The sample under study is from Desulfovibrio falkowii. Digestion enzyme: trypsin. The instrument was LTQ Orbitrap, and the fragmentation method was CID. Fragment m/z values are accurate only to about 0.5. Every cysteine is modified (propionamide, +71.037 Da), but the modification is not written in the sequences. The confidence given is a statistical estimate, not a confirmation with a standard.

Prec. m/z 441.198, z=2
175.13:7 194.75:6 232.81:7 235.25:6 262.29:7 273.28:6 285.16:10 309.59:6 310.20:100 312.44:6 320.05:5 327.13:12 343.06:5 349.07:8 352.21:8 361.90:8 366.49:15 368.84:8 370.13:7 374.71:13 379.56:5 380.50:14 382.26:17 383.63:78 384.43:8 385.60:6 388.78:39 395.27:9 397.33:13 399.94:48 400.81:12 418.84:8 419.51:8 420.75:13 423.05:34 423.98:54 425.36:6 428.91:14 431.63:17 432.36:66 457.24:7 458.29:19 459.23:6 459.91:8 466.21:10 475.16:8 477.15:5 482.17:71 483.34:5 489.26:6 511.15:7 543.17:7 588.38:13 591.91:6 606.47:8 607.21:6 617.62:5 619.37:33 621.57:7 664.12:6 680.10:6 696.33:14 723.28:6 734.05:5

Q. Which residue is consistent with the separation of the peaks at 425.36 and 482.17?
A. Delta = 56.81; match: glycine (G) (residue mass 57.02).

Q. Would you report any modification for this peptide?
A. The answer is no.

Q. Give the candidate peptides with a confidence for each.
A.
  DFHGYSR, high, 99%

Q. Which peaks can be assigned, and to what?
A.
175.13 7 y1
194.75 6 ?
232.81 7 ?
235.25 6 ?
262.29 7 y2
273.28 6 ?
285.16 10 ?
309.59 6 ?
310.20 100 y5^2
312.44 6 ?
320.05 5 ?
327.13 12 ?
343.06 5 ?
349.07 8 ?
352.21 8 ?
361.90 8 ?
366.49 15 ?
368.84 8 ?
370.13 7 ?
374.71 13 ?
379.56 5 ?
380.50 14 ?
382.26 17 b3-18
383.63 78 y6^2
384.43 8 ?
385.60 6 ?
388.78 39 ?
395.27 9 ?
397.33 13 ?
399.94 48 b3
400.81 12 b3 isotope
418.84 8 ?
419.51 8 ?
420.75 13 ?
423.05 34 ?
423.98 54 ?
425.36 6 y3
428.91 14 ?
431.63 17 ?
432.36 66 parent-18^2
457.24 7 b4
458.29 19 ?
459.23 6 ?
459.91 8 ?
466.21 10 ?
475.16 8 ?
477.15 5 ?
482.17 71 y4
483.34 5 y4 isotope
489.26 6 ?
511.15 7 ?
543.17 7 ?
588.38 13 ?
591.91 6 ?
606.47 8 ?
607.21 6 ?
617.62 5 ?
619.37 33 y5
621.57 7 ?
664.12 6 ?
680.10 6 ?
696.33 14 ?
723.28 6 ?
734.05 5 ?

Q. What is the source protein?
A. FprA family A-type flavoprotein (Defa_01770, A0ABQ0E4L8), residues 22 to 28.

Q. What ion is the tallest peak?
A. The m/z 310.20 peak is y5^2, meaning the last 5 residues (HGYSR), charge 2+.

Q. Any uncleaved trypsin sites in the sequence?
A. No site was missed.

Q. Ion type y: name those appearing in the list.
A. y1, y2, y3, y4, y5 and y6.